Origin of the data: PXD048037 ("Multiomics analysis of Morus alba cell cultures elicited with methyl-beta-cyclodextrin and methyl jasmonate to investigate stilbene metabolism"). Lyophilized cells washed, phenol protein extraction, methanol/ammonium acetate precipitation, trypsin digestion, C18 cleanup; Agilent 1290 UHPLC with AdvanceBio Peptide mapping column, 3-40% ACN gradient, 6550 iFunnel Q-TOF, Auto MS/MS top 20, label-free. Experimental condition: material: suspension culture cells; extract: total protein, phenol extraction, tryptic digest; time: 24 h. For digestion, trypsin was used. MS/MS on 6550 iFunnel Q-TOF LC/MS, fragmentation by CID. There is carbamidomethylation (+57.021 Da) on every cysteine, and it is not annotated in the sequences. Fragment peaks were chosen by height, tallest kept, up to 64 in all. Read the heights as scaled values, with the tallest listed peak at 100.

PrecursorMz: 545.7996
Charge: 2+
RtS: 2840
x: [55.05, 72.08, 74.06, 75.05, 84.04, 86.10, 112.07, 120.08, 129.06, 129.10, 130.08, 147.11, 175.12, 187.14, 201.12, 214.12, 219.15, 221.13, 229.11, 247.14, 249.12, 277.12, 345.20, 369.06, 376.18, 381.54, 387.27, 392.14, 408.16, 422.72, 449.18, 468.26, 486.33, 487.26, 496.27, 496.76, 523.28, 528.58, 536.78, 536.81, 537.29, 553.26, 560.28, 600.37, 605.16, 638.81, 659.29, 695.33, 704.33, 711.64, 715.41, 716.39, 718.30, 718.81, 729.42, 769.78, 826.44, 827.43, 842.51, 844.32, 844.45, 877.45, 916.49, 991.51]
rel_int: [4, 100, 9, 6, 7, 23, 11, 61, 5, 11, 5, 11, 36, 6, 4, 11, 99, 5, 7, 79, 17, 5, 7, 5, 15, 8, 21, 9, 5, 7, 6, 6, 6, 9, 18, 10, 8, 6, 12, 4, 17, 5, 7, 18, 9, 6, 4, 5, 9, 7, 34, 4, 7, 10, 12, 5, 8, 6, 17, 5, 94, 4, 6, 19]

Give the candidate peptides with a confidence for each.
1. VFEDNVLVR, 0.99

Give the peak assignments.
y1 175.12; y3 387.27; y4 486.33; y5 600.37; y6 715.41; y7 844.45; y7^2+ 422.72; y8 991.51; y8^2+ 496.27; b2 247.14; b3 376.18; b6 704.33; b8 916.49; y7-18 826.44; y7-17 827.43; y8-18^2+ 487.26; a2 219.15; p-17^2+ 537.29; internal NV 214.12; internal FE-28 249.12; internal FE 277.12; immonium V 72.08; immonium E-18 84.04; immonium L/I 86.10; immonium F 120.08

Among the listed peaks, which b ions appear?
b2, b3, b6 and b8.